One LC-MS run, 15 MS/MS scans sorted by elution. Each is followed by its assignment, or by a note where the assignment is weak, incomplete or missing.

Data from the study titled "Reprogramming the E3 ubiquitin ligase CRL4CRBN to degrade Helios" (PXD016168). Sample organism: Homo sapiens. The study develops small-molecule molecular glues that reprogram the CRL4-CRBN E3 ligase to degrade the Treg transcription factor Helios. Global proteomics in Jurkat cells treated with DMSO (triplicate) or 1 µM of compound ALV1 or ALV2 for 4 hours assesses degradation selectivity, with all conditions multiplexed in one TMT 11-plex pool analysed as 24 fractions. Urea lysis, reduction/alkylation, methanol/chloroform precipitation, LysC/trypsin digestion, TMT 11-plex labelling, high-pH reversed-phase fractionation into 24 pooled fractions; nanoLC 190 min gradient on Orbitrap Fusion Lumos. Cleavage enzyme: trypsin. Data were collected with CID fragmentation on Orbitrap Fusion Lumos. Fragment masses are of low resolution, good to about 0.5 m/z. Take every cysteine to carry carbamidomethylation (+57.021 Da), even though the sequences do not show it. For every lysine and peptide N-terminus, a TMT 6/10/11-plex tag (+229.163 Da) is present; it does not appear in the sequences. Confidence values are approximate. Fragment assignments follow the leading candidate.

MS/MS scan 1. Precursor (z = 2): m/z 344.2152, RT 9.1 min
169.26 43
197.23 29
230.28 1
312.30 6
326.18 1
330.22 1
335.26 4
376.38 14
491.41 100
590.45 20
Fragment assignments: -
Match: no peptide assigned

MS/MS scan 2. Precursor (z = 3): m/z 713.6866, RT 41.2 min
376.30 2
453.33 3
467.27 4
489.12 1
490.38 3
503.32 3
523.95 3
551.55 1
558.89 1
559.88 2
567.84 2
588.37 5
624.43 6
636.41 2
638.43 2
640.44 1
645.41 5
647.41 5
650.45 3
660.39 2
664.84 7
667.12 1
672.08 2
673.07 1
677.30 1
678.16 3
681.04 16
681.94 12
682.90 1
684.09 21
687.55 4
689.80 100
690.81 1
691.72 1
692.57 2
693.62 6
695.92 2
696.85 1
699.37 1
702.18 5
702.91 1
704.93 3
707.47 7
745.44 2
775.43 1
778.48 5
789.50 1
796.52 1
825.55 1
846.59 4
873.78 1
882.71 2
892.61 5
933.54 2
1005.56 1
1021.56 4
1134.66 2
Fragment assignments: -
Match: none found

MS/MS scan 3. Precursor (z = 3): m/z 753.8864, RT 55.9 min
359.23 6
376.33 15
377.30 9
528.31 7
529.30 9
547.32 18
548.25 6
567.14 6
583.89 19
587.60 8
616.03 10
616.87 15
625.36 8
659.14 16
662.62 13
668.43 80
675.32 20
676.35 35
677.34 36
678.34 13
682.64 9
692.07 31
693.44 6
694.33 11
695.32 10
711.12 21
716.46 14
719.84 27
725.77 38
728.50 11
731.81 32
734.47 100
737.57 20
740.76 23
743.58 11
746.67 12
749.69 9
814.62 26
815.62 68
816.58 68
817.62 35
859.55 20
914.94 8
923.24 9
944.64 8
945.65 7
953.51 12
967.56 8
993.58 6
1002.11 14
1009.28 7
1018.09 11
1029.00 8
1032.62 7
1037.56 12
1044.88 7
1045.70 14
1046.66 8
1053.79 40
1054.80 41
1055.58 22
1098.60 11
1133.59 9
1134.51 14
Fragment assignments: -
Match: unassigned

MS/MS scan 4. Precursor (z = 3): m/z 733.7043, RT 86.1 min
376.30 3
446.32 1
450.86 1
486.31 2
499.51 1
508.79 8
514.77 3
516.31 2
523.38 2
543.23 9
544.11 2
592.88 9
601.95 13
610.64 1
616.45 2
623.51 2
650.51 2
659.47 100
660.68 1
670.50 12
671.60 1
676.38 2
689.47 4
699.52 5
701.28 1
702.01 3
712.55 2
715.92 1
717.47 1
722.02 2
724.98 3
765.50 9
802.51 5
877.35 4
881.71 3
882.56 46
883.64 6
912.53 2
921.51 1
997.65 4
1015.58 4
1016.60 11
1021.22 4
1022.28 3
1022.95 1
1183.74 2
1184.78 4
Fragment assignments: -
Match: unassigned

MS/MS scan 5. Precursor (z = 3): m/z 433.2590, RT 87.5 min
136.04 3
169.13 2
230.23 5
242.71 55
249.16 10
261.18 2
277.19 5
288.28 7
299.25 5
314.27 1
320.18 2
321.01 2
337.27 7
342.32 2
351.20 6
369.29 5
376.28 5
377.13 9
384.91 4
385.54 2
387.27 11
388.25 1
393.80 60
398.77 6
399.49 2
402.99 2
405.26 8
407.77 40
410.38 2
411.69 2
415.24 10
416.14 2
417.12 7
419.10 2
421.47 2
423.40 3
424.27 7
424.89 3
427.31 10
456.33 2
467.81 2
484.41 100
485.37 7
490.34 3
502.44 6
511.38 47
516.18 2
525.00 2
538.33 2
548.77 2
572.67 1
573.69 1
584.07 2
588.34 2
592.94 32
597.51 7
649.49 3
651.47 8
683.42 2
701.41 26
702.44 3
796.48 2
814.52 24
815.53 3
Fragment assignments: -
Match: none found

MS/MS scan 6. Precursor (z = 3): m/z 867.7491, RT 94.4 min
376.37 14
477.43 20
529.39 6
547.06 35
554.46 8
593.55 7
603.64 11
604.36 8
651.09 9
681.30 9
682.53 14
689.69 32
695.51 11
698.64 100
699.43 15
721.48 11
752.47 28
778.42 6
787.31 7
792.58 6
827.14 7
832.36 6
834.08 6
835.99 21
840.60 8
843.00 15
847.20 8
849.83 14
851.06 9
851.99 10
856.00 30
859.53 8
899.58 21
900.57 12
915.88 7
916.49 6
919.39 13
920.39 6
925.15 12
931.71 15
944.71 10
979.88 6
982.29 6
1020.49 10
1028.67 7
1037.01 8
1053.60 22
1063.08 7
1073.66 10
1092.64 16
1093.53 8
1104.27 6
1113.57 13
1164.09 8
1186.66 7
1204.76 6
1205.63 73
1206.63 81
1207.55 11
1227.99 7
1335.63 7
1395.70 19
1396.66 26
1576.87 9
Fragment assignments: -
Match: no reliable match

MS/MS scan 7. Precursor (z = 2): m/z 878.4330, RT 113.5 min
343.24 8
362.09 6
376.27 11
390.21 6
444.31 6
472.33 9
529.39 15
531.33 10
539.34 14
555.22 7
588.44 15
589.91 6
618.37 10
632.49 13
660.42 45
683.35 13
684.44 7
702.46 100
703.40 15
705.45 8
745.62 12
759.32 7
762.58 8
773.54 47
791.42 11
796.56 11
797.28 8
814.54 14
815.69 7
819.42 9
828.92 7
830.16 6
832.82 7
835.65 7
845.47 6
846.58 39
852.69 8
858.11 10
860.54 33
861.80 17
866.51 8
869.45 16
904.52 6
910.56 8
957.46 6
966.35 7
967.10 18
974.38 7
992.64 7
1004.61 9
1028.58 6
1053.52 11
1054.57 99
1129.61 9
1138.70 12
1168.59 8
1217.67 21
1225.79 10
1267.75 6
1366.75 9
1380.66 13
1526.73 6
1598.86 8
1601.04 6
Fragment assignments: -
Match: unknown

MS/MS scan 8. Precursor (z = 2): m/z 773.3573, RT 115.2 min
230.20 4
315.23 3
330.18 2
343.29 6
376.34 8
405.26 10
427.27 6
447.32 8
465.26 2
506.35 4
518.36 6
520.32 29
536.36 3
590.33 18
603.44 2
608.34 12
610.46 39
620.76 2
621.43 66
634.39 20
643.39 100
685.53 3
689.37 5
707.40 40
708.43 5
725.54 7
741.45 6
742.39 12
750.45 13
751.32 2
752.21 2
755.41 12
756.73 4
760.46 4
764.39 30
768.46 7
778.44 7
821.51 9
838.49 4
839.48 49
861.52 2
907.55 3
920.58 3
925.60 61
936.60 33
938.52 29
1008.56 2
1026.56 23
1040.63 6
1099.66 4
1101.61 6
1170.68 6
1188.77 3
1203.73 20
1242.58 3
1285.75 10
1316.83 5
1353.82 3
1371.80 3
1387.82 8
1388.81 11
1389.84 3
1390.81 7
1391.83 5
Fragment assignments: -
Match: unknown

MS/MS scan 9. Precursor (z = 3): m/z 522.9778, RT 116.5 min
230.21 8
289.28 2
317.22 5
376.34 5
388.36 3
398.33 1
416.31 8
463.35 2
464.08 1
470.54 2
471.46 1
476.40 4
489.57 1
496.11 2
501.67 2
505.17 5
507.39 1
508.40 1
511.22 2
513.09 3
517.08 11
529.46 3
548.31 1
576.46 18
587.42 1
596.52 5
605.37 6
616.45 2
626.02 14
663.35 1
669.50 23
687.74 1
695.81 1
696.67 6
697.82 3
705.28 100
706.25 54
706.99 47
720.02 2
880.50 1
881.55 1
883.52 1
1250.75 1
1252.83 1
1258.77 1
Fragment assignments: -
Match: not identified

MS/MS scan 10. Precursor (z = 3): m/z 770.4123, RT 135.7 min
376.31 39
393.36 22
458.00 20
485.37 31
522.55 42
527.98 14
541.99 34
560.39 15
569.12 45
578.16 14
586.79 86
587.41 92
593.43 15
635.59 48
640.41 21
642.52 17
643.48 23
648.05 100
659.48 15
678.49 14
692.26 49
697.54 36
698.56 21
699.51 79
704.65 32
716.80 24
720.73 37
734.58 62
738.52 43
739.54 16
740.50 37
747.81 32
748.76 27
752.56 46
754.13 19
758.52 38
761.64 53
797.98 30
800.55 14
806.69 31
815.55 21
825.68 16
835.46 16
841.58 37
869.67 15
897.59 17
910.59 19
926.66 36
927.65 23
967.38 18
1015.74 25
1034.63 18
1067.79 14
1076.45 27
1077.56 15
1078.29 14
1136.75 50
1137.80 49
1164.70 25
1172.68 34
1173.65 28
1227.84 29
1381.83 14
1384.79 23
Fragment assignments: -
Match: unassigned

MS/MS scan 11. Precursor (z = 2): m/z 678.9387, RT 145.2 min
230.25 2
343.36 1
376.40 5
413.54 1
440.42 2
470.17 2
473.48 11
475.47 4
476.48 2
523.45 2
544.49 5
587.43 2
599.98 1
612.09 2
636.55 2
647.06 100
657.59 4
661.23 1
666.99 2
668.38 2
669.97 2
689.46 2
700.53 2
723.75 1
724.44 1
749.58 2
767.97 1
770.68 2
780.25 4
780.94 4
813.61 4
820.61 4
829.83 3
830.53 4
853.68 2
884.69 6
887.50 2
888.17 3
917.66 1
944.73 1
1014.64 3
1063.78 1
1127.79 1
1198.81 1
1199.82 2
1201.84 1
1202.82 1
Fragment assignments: -
Match: no peptide assigned

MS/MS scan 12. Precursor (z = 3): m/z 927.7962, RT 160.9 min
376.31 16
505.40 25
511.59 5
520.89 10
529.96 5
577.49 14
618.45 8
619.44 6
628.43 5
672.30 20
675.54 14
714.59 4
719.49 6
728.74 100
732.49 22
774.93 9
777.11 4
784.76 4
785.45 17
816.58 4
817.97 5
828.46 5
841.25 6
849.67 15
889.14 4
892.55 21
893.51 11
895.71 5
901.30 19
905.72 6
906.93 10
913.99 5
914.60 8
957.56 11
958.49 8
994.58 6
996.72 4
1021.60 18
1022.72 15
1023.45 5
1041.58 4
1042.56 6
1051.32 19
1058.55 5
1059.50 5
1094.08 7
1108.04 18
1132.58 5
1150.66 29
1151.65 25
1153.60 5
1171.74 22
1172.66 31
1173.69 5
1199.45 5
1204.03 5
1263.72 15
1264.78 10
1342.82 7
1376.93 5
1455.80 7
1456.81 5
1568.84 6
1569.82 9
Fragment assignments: -
Match: not identified

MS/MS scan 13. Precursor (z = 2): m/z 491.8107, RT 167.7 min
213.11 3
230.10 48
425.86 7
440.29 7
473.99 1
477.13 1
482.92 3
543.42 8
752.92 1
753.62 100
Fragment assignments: -
Match: no peptide assigned

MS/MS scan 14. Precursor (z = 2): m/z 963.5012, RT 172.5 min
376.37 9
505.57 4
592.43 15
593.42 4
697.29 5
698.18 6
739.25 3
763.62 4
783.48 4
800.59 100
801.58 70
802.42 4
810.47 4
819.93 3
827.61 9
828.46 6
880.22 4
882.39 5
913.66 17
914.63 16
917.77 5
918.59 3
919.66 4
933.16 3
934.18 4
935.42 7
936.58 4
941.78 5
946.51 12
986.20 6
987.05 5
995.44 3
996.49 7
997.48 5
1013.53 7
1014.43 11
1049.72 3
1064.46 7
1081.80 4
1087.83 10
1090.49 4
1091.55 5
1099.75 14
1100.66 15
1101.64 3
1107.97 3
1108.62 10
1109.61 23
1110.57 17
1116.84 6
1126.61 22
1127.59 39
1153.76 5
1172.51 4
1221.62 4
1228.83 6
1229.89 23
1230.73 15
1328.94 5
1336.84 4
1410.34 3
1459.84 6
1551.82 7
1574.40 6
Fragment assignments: -
Match: unknown

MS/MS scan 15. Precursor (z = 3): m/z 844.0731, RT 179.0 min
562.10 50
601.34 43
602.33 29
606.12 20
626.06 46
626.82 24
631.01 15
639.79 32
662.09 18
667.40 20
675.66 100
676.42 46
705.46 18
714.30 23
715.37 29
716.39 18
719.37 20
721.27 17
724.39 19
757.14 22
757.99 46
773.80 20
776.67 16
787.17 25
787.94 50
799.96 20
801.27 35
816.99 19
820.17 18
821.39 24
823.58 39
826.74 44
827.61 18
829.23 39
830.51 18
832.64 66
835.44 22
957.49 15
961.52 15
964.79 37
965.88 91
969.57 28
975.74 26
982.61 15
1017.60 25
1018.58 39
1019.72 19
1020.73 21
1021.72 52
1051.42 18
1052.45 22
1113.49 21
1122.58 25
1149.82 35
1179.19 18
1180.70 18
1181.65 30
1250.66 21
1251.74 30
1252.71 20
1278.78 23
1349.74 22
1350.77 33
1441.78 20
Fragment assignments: -
Match: unidentified